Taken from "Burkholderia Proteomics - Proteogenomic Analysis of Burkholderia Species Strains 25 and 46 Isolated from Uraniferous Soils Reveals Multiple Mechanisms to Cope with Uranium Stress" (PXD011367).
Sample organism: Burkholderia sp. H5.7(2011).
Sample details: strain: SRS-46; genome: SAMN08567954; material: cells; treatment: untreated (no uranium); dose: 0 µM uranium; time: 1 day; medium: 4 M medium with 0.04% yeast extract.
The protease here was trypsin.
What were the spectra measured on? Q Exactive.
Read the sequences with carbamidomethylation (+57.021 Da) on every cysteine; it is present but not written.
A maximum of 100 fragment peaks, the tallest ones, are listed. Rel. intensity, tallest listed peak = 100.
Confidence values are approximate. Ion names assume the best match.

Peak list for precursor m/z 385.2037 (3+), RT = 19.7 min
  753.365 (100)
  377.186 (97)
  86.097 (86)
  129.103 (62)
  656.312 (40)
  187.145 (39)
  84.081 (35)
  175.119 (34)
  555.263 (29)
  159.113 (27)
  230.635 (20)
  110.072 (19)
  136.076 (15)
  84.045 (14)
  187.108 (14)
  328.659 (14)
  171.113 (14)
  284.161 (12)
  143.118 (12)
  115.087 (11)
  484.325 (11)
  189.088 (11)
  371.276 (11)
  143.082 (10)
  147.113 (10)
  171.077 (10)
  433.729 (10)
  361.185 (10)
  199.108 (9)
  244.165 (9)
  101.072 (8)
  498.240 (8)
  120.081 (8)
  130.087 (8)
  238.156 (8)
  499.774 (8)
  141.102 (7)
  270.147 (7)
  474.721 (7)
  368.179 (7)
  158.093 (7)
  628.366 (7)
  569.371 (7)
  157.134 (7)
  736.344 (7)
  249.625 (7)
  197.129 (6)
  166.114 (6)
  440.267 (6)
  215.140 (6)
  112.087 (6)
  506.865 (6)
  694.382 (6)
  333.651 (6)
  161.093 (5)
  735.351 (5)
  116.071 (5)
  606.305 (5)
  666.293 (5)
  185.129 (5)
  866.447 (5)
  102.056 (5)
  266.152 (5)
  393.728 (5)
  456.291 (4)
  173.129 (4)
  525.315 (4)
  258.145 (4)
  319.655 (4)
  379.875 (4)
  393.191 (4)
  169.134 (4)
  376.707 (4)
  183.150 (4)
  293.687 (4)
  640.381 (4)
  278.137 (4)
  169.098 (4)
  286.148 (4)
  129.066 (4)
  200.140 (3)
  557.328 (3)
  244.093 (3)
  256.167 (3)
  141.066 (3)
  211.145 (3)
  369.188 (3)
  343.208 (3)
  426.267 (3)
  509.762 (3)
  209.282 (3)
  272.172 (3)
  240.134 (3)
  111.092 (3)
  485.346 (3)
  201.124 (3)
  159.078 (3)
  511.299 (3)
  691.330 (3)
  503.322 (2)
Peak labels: immonium E-H2O 84.05, immonium L/I 86.10, immonium E 102.06, immonium H 110.07, immonium R-NH3 112.09, int. TG-H2O 141.07, y1-NH3 158.09, int. TG 159.08, a2 159.11, int. ST-CO 161.09, b2-H2O 169.10, int. ST-H2O 171.08, int. PT-CO 171.11, y1 175.12, int. LP-CO 183.15, b2 187.11, int. TL-CO 187.15, int. ST 189.09, int. TL-H2O 197.13, int. PT 199.11, int. LP 211.15, int. TL 215.14, y4(2+) 249.63, b3-H2O 270.15, y5(2+) 278.14, y2-H2O 286.15, y6-H2O(2+) 319.66, y6(2+) 328.66, y3 361.19, y7-H2O(2+) 368.18, y7(2+) 377.19, int. PTGH 393.19, y8(2+) 433.73, y4 498.24, y5 555.26, y6 656.31, y7-H2O 735.35, y7-NH3 736.34, y7 753.37, y8 866.45
Potential peptides:
- VSTLPTGHGER, near certain, 99%
Modified residues: none
Share of listed intensity explained: 61%
Neutral mass: 1152.589 Da
Residues the ladder does not order: V1-S2, G9-E10